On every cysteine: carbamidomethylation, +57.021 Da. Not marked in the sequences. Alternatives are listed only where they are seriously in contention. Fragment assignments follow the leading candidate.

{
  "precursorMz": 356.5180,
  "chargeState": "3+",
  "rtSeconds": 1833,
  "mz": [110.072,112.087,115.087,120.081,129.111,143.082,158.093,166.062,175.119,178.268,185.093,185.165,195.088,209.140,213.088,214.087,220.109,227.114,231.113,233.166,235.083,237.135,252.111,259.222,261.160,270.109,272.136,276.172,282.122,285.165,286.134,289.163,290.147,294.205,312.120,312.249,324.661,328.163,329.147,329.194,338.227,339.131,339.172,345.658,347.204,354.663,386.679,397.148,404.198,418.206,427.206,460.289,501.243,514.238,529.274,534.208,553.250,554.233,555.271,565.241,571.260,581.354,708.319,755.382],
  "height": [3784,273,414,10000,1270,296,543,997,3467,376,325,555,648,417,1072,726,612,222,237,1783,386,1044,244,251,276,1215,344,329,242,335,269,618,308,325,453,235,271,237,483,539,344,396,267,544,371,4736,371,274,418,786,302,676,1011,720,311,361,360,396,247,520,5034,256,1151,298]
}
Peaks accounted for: H immonium at 110.072, R-NH3 immonium at 112.087, F immonium at 120.081, y1-NH3 at 158.093, y1 at 175.119, int(HG) at 195.088, int(VH-CO) at 209.140, a2 at 233.166, int(VH) at 237.135, b2 at 261.160, y2-H2O at 272.136, int(HGS) at 282.122, y5++ at 286.134, y2 at 290.147, y6-H2O++ at 345.658, y6++ at 354.663, int(GSHD) at 397.148, y7++ at 404.198, y3 at 427.206, y4 at 514.238, y5-H2O at 553.250, y5-NH3 at 554.233, y5 at 571.260, y6 at 708.319
Proposed peptide: FLVHGSHDR
ID confidence: very high
Other candidates: none in contention
Modifications: none
Error: +1.3 ppm
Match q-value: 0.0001
From protein: Ribosomal protein L11 methyltransferase (prmA, Q2K6E0)
Species: Rhizobium etli
Precursor neutral mass: 1066.532 Da
Residues the ladder does not order: F1-L2

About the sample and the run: Organism of origin: Rhizobium etli CFN 42. Sample conditions: strain: CFN42; material: free-living cells; setting: free-living culture; time: 6 h growth; medium: minimal medium with ammonium chloride and succinate. Digestion enzyme: trypsin. Spectra from LTQ, fragmentation method HCD.